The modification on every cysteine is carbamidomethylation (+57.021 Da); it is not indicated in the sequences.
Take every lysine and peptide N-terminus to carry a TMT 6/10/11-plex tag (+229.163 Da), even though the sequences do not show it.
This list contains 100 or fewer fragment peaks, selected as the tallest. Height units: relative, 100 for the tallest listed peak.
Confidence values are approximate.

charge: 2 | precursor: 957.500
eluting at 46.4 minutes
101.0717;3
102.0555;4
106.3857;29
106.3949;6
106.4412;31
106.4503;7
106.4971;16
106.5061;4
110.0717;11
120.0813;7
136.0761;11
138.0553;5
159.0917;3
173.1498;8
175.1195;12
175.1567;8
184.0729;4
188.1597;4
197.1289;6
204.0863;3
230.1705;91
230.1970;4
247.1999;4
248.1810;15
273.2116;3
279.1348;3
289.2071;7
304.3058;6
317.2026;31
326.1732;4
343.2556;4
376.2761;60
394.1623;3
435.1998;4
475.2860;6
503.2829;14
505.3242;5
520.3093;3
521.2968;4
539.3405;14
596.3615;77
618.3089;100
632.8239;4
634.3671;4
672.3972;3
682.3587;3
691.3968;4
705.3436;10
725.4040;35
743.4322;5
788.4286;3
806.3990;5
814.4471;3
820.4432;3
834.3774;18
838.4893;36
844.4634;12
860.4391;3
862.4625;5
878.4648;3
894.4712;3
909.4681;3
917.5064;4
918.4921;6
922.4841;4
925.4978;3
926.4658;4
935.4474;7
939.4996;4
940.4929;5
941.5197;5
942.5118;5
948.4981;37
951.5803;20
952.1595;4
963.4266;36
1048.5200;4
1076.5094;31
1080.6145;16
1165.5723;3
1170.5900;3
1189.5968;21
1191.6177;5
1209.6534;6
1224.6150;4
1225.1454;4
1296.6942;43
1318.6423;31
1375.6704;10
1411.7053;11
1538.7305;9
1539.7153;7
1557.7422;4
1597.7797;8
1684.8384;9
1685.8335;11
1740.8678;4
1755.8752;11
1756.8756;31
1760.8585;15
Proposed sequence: SWDSEEILEGYK
Reliability: 0.99
Modified residues: only the fixed ones; Elemental formula: C81[13C]8H134N16[15N]2O28; Monoisotopic mass: 1912.9824 Da; Intensity explained: 63%; Backbone bonds with an ion: 11 of 11; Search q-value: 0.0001; Observed mass: 1912.985 Da; Order not fixed by the main ion series: none
Peaks accounted for:
618.3089,b3
230.1705,tag ion
596.3615,y3
376.2761,y1
1296.6942,y9
948.4981,parent-H2O^2+
963.4266,b6
838.4893,y5
725.4040,y4
317.2026,b1
1318.6423,b9
1076.5094,b7
1189.5968,b8
951.5803,y6
834.3774,b5
1080.6145,y7
539.3405,y2
503.2829,b2
136.0761,imm(Y)
1411.7053,y10
705.3436,b4
1375.6704,b10
1538.7305,b11
289.2071,a1
1209.6534,y8
475.2860,a2
102.0555,imm(E)
1048.5200,a7
159.0917,imm(W)

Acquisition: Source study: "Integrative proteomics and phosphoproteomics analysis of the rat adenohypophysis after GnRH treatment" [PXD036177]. In terms of species, the sample is from Rattus norvegicus. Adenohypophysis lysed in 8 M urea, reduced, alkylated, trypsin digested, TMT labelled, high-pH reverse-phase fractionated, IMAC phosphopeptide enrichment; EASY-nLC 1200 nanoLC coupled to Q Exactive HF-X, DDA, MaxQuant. The sample: material: adenohypophysis; multiplexed conditions: negative control and GnRH (gonadorelin) treated. Digestion of the proteins employed trypsin. Fragmentation: HCD.